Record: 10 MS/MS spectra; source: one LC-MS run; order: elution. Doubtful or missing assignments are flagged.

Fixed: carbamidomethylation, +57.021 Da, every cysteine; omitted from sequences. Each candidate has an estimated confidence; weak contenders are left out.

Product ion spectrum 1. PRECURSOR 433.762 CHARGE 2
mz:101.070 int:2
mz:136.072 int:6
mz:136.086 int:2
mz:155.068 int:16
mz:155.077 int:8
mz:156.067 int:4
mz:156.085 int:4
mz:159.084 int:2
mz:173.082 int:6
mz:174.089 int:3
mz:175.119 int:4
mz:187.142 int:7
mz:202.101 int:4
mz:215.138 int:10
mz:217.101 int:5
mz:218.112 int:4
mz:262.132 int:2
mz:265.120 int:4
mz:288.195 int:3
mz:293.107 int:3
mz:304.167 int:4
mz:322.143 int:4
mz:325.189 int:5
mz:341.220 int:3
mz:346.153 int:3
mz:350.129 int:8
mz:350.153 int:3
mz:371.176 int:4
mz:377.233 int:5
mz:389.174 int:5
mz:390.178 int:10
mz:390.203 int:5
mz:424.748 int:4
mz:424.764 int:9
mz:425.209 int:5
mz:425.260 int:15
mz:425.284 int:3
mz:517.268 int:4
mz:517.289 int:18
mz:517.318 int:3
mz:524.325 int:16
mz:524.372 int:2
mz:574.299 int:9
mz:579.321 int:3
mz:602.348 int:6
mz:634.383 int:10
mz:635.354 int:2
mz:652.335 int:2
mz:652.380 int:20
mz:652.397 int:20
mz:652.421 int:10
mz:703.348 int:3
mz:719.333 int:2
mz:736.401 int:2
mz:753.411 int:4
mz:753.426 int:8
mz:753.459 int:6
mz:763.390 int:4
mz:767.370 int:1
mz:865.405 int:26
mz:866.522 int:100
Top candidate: LTQVHIR
ID confidence: fairly high, 95%
Annotated peaks:
866.522  precursor
652.397  y5
524.325  y4
425.260  y3
215.138  b2
424.764  precursor-H2O²⁺
753.426  y6
187.142  a2
325.189  b3-H2O
175.119  y1
579.321  b5
635.354  y5-NH3
101.070  immonium Q
736.401  y6-NH3

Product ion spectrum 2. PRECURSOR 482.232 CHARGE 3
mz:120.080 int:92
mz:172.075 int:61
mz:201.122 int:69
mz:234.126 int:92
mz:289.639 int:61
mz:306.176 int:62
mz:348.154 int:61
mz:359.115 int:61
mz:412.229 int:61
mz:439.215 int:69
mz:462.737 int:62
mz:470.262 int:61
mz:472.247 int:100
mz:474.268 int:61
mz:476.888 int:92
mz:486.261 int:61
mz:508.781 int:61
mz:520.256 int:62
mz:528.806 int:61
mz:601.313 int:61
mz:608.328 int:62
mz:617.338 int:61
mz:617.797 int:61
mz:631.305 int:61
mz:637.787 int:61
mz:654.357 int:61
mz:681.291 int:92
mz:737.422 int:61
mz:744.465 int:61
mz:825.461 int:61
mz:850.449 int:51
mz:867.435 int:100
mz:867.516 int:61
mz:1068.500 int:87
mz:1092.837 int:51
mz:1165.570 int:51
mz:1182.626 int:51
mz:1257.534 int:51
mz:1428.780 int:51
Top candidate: no peptide assigned

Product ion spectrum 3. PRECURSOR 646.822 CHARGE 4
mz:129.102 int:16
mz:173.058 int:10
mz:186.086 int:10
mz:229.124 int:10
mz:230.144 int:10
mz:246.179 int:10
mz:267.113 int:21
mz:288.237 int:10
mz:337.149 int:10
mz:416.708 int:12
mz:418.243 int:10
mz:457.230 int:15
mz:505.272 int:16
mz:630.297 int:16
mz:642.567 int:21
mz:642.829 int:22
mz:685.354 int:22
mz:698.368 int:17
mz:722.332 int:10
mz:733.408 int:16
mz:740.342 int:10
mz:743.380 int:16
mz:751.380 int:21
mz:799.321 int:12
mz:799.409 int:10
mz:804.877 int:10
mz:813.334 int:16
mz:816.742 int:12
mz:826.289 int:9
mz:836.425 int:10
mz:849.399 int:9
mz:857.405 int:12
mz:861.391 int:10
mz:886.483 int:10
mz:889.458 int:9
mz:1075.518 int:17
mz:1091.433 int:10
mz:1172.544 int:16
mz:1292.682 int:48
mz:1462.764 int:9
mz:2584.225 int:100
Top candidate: HESGQHHTGLVTKPGGEVEVGDSVK
ID confidence: low, 60%
Other contenders: another sequence or form (low, 40%)
Annotated peaks:
642.567  precursor-NH3⁴⁺
267.113  b2
1075.518  y11
813.334  b7
129.102  y1-H2O
505.272  y5
886.483  y18²⁺
246.179  y2

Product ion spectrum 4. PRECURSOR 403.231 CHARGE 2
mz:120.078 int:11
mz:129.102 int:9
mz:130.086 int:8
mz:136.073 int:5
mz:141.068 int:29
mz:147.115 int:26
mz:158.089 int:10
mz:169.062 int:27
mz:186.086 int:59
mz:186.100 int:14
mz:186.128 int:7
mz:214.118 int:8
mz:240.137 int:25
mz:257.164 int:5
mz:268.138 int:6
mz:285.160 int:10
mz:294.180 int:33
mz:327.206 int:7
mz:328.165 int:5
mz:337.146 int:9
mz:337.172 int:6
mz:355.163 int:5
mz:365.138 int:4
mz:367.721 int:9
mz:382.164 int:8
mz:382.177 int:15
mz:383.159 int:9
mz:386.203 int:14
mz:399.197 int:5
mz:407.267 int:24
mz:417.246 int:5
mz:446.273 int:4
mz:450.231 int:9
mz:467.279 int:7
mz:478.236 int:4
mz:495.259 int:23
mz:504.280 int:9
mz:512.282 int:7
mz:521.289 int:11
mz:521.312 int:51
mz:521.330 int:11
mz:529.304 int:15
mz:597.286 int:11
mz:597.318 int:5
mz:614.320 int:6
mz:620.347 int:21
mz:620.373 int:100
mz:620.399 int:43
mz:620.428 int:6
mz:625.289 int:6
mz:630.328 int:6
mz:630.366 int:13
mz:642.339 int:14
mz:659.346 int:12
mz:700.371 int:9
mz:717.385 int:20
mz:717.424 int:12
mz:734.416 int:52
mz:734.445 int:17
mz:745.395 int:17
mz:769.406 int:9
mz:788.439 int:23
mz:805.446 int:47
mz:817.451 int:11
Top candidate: ANVNIFK
ID confidence: fairly high, 95%
Annotated peaks:
620.373  y5
186.086  b2
734.416  y6
521.312  y4
294.180  y2
169.062  b2-NH3
147.115  y1
407.267  y3
495.259  b5-NH3
717.385  y6-NH3
382.177  b4-NH3
659.346  b6
120.078  immonium F
285.160  b3
129.102  y1-H2O
504.280  y4-NH3
214.118  int. NV
130.086  y1-NH3
512.282  b5
257.164  a3
399.197  b4

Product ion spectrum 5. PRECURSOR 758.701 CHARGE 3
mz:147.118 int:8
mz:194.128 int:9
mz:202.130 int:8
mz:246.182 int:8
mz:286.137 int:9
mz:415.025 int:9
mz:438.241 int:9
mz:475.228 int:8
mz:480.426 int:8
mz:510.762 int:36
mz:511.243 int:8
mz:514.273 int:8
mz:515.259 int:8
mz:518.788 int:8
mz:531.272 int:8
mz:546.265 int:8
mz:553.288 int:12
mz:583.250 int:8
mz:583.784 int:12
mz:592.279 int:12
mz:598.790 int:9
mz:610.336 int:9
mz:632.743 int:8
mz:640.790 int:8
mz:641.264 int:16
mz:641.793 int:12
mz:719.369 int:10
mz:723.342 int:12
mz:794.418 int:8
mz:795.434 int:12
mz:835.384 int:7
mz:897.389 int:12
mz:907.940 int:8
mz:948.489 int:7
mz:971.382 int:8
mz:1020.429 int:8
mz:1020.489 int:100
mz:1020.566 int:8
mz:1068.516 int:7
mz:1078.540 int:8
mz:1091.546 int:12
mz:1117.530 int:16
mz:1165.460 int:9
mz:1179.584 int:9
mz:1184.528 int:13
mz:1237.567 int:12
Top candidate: ENIHSVDTSLSAPEAAVDYQK
ID confidence: very low, 30%
Other contenders: another sequence or form (medium, 70%)
Annotated peaks:
1020.489  y9
510.762  y9²⁺
583.784  b11-NH3²⁺
592.279  b11²⁺
1091.546  y10
1237.567  b12-NH3
438.241  y3
794.418  y7
546.265  y10²⁺
1078.540  b10-H2O

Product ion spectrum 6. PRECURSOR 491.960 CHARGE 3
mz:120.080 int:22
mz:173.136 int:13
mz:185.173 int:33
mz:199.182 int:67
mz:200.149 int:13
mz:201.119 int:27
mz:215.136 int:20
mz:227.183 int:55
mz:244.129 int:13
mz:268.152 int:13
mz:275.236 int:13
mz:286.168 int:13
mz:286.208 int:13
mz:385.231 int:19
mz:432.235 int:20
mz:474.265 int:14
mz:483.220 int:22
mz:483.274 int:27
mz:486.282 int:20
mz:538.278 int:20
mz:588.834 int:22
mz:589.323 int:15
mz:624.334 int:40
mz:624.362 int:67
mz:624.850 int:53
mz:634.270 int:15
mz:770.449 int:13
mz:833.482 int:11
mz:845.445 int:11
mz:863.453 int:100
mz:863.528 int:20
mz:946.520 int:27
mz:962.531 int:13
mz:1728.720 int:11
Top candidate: LLATLVPNYVDKK
ID confidence: fairly high, 90%
Annotated peaks:
199.182  a2
588.834  y10²⁺
486.282  precursor-NH3³⁺
432.235  y7²⁺
962.531  y8
845.445  y7-H2O

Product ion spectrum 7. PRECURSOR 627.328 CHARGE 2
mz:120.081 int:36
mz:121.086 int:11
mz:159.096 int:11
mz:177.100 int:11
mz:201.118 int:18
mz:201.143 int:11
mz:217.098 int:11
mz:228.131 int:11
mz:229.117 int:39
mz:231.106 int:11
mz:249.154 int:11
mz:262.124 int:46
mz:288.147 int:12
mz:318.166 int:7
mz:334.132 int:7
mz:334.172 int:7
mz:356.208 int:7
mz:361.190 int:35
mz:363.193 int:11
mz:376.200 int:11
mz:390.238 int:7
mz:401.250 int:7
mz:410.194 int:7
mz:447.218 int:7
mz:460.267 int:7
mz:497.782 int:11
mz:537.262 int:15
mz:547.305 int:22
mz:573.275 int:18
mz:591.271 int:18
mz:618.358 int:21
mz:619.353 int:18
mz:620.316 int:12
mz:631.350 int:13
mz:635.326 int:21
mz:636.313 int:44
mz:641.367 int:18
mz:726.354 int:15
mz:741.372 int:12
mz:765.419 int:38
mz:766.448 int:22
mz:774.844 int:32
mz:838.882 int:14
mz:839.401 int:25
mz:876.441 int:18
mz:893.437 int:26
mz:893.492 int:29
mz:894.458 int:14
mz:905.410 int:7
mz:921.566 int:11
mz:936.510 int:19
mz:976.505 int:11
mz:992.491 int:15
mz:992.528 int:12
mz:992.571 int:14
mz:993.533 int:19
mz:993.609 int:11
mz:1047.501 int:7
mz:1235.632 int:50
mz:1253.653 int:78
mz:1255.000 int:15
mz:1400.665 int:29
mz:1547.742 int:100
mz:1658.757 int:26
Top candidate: FNVQFASEALK
ID confidence: medium, 80%
Other contenders: another sequence or form (very low, 20%)
Annotated peaks:
1253.653  precursor
636.313  b5
765.419  y7
120.081  immonium F
361.190  b3
547.305  y5
618.358  y6
876.441  y8-NH3
992.528  y9
905.410  b8-H2O

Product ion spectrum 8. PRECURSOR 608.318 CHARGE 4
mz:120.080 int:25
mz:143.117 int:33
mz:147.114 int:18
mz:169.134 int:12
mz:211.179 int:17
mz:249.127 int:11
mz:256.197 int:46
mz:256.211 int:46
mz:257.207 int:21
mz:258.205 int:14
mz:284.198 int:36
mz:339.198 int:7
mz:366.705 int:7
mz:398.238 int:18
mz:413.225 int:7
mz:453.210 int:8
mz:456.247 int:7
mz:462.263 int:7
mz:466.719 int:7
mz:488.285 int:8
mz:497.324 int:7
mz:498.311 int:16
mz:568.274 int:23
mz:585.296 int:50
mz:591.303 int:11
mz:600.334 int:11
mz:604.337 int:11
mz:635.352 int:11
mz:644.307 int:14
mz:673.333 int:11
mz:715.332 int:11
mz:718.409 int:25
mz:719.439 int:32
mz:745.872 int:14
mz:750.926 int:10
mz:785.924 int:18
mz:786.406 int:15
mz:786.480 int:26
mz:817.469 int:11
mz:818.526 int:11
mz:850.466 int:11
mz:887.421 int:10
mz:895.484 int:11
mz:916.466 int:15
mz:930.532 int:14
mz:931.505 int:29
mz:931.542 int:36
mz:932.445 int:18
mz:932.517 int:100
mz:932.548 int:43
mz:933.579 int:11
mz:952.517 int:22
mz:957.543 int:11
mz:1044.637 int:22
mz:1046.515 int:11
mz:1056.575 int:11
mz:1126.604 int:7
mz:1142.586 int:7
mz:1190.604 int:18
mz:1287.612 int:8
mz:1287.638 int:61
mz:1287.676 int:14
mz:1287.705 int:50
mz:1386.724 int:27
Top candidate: DKGGLNFQALVPQSELDRDTVK
ID confidence: low, 55%
Other contenders: another sequence or form (low, 45%)
Annotated peaks:
1287.638  y11
585.296  b6
284.198  int. ALV
1386.724  y12
120.080  immonium F
568.274  b6-NH3
147.114  y1
785.924  y14²⁺
1190.604  y10
715.332  b7-NH3
600.334  y5-H2O
1056.575  y19-H2O²⁺
462.263  y4
1126.604  b11-NH3
1142.586  b21²⁺

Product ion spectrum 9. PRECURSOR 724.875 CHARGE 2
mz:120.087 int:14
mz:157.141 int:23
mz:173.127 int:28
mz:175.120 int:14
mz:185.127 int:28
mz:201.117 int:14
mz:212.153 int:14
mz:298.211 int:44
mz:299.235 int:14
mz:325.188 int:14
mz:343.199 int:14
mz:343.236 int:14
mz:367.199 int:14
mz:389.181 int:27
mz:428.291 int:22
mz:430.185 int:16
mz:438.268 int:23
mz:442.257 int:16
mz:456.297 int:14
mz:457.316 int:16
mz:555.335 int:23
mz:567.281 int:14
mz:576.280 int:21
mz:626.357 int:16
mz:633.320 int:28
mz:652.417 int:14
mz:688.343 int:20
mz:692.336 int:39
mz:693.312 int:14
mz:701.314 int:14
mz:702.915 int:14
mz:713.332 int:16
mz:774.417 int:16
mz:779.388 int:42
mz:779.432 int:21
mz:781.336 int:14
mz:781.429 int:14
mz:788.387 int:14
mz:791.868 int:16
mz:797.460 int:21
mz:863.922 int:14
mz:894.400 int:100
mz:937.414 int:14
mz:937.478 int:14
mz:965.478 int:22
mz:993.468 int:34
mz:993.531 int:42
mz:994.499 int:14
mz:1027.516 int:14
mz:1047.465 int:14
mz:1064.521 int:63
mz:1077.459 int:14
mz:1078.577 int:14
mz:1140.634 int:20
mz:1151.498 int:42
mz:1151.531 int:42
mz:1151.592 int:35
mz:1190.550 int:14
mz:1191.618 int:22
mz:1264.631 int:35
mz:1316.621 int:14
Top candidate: AILSAVDSPFICR
ID confidence: fairly high, 90%
Annotated peaks:
894.400  y7
1064.521  y9
298.211  b3
779.388  y6
1151.531  y10
1264.631  y11
993.468  y8
185.127  b2
438.268  b5-H2O
576.280  y10²⁺
567.281  y10-H2O²⁺
175.120  y1

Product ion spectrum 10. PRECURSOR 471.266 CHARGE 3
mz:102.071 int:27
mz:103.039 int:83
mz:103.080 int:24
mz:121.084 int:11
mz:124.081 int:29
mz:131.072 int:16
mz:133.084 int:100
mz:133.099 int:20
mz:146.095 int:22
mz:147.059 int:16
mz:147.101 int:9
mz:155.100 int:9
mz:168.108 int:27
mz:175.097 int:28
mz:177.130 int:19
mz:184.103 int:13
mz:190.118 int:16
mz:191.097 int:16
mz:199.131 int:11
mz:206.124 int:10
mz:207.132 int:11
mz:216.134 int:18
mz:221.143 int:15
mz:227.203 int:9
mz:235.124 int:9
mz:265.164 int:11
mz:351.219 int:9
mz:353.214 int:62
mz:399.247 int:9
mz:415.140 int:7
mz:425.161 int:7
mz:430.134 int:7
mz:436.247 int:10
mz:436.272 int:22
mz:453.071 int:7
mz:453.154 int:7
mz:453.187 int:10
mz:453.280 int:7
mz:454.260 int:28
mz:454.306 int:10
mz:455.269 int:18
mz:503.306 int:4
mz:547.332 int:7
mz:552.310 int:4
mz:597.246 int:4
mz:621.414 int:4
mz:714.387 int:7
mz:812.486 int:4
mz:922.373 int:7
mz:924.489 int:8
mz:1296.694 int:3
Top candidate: no reliable match

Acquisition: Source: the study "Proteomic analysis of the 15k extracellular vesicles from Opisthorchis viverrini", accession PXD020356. The sample is from Opisthorchis viverrini. Experimental condition: material: extracellular vesicles pelleting at 15,000 g (microvesicles); extract: EV cargo (luminal) proteins. Protease used: trypsin. The spectra were recorded on TripleTOF 6600.